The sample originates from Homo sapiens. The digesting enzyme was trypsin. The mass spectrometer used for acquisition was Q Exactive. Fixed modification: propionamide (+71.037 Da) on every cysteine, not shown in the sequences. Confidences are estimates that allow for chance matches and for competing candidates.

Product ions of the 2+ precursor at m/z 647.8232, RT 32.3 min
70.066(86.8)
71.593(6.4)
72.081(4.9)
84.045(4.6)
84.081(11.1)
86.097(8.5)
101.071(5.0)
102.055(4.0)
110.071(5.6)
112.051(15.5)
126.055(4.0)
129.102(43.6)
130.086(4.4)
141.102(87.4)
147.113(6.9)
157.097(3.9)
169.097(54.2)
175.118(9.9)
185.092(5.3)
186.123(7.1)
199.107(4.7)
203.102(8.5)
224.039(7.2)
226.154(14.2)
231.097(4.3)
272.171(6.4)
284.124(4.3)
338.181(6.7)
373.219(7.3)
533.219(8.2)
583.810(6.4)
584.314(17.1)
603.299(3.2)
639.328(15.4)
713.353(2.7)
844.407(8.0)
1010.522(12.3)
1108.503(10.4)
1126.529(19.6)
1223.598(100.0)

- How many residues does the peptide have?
  Residue count: 12.

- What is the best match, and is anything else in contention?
  - APPSTQEPQSPR (confident)

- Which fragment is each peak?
  - imm. P, 70.066
- imm. E-H2O, 84.045
- imm. Q, 101.071
- imm. E, 102.055
- a2, 141.102
- int PS-CO, 157.097
- b2, 169.097
- y1, 175.118
- int PS, 185.092
- y2, 272.171
- y5, 584.314
- y11-H2O^2, 603.299
- y6, 713.353
- y11, 1223.598

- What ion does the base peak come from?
  m/z 1223.598 corresponds to y11, i.e. the last 11 residues (PPSTQEPQSPR), charge 1+.

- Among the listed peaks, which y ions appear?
  y1, y2, y5, y6 and y11.

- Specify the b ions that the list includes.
  b2.

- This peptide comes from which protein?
  Neuroendocrine secretory protein 55 (GNAS, O95467), residues 178 to 189.